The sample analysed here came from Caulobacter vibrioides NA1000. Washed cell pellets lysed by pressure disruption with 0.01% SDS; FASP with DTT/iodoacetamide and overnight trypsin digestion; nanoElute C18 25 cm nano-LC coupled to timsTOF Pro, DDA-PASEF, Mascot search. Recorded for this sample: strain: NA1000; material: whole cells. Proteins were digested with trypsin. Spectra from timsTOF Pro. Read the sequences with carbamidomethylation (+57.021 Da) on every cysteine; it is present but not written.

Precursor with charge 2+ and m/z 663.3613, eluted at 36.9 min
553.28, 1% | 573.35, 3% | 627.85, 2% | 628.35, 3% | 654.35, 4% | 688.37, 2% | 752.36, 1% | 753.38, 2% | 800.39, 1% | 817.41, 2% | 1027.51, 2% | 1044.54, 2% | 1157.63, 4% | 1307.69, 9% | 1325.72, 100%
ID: APINIEDELRR
Posterior probability: 0.99
Other contenders: none
Mods: none | Formula: C56H96N18O19 | Calculated mass: 1324.7099 Da | Error: -1.4 ppm | Intensity explained: 90% | Organism: Caulobacter vibrioides | Order taken from the database: N4-I5, E8-R11
Fragment matches: 573.35 [y_4+], 688.37 [y_5+], 817.41 [y_6+], 1044.54 [y_8+], 1157.63 [y_9+], 627.85 [y_10++], 753.38 [b_7+], 800.39 [y_6-NH3+], 1027.51 [y_8-NH3+], 654.35 [precursor-H2O++], 1325.72 [precursor+]